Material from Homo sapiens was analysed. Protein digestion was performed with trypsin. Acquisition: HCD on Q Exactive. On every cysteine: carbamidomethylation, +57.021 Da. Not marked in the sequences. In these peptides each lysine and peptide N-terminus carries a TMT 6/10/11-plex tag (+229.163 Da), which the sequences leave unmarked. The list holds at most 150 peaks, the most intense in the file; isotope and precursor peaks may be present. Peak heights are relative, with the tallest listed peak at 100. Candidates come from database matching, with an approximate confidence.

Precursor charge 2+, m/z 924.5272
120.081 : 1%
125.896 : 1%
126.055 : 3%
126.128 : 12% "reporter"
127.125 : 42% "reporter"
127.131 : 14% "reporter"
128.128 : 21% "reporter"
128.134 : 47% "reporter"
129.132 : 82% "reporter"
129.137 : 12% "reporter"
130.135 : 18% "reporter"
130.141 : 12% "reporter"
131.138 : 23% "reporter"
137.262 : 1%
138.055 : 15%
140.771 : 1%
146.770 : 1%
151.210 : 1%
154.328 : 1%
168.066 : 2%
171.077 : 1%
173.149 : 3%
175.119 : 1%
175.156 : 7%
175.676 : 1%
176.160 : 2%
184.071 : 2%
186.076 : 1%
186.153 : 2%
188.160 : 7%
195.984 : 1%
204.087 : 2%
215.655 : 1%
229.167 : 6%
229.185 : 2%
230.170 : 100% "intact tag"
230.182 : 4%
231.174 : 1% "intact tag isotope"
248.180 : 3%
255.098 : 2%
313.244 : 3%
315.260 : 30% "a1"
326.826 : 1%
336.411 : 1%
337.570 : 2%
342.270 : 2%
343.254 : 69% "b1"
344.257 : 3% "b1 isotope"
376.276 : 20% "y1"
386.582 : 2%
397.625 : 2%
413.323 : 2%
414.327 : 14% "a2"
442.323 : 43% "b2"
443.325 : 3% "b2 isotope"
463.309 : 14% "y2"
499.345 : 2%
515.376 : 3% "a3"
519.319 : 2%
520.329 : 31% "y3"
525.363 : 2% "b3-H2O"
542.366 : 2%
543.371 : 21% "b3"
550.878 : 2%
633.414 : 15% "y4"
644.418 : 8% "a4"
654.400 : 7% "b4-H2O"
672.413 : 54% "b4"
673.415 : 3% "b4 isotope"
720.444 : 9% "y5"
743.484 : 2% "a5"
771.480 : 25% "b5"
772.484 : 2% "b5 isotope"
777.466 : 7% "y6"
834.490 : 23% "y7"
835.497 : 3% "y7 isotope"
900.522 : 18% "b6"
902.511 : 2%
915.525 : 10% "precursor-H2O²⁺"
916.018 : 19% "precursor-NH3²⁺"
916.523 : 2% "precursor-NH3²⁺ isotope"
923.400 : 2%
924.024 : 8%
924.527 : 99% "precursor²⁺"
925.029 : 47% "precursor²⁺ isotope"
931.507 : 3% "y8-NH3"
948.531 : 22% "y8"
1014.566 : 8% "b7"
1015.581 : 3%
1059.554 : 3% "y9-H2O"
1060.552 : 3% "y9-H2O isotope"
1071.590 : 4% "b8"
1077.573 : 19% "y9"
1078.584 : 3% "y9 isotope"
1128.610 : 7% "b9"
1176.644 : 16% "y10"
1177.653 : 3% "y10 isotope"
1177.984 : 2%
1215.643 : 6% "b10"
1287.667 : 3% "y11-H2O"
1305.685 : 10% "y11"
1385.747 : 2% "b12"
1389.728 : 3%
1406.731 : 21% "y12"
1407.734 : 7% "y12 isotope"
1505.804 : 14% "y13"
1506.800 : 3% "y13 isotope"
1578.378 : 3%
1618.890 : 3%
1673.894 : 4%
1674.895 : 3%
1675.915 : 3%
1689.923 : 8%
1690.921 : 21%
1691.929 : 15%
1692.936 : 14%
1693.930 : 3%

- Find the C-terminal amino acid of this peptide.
  Residue: lysine (K).

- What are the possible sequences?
  LVTEVENGGSLGSK
How sure: 0.99

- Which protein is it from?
  Pyruvate kinase PKM (PKM, P14618), residues 193 to 206.

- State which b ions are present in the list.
  b1, b2, b3, b4, b5, b6, b7, b8, b9, b10 and b12.